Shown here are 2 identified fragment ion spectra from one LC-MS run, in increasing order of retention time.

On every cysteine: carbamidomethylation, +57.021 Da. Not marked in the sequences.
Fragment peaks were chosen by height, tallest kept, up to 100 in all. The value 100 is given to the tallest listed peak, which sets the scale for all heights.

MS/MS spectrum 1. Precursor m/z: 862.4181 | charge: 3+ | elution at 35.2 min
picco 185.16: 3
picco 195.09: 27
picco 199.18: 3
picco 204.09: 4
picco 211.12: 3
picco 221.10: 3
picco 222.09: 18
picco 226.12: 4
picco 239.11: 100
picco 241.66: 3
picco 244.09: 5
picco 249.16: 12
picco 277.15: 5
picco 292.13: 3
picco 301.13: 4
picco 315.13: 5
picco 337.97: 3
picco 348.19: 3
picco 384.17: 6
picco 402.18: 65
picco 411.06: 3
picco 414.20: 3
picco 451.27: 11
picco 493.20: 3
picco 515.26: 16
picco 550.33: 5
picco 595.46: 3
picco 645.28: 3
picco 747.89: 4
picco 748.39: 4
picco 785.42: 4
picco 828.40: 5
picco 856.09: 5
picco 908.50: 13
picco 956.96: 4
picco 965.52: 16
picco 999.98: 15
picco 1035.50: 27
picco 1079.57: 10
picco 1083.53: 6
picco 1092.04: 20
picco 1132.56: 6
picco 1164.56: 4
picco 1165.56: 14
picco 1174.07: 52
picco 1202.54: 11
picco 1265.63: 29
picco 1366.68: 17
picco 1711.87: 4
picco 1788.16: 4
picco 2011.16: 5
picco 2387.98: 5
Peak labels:
451.27  y3
550.33  y4
908.50  y7
965.52  y8
1079.57  y9
1265.63  y11
1366.68  y12
747.89  y13 2+
999.98  y18 2+
1035.50  y19 2+
1092.04  y20 2+
828.40  y22 3+
239.11  b2
402.18  b3
515.26  b4
1083.53  y20-NH3 2+
1164.56  y21-H2O 2+
221.10  b2-H2O
384.17  b3-H2O
211.12  a2
244.09  EN internal
249.16  YI-CO internal
277.15  YI internal
301.13  HY internal
348.19  YIA internal
748.39  y13 2+ M+1
Putative peptide: THYIASSNTDKTGENGPFNVYLR with an M+1 precursor
Conf.: firm, 99%
PTMs: none

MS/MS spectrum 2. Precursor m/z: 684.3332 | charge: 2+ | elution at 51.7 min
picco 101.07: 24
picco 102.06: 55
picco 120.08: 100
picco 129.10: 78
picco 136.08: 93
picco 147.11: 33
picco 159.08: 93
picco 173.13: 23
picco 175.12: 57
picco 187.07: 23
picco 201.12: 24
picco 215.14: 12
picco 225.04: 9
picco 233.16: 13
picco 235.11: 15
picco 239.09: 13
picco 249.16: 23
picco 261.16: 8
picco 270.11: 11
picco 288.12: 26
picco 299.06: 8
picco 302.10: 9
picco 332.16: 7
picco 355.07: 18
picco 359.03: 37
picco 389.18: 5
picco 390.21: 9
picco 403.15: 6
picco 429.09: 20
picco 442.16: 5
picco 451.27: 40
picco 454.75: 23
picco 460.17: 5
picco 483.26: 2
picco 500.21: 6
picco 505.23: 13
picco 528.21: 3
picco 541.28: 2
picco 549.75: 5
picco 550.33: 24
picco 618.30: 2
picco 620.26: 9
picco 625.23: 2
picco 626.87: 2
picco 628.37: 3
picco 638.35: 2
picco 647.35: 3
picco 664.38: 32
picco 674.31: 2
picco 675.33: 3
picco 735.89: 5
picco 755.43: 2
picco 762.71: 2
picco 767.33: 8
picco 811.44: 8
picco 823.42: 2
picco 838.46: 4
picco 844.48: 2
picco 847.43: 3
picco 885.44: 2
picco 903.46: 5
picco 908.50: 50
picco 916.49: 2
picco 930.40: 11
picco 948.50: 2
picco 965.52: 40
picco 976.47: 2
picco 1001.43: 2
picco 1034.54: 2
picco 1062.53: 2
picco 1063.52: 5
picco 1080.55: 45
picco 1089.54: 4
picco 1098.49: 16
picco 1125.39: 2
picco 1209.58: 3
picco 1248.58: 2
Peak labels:
175.12  y1
451.27  y3
550.33  y4
664.38  y5
811.44  y6
908.50  y7
454.75  y7 2+
965.52  y8
483.26  y8 2+
1080.55  y9
1209.58  y10
159.08  b2
288.12  b3
403.15  b4
460.17  b5
647.35  y5-NH3
948.50  y8-NH3
1063.52  y9-NH3
270.11  b3-H2O
442.16  b5-H2O
675.33  p-H2O 2+
187.07  GE internal
302.10  GEN(deam) internal
102.06  imm(E)
120.08  imm(F)
136.08  imm(Y)
Putative peptide: TGEN(deam)GPFNVYLR
Conf.: firm, 99%
PTMs: deamidation on N4

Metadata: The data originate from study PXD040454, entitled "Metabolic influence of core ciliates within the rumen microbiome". Sample species: Capra hircus. Rumen fluid bead-beaten in SDS/DTT lysis buffer, short SDS-PAGE clean-up, in-gel trypsin digestion, C18 ZipTip; nano-LC-MS/MS on Q Exactive HF, label-free quantification (FragPipe/MSFragger, IonQuant). Sample details: material: rumen fluid. Digestion protease: trypsin. Spectrometer: Q Exactive HF.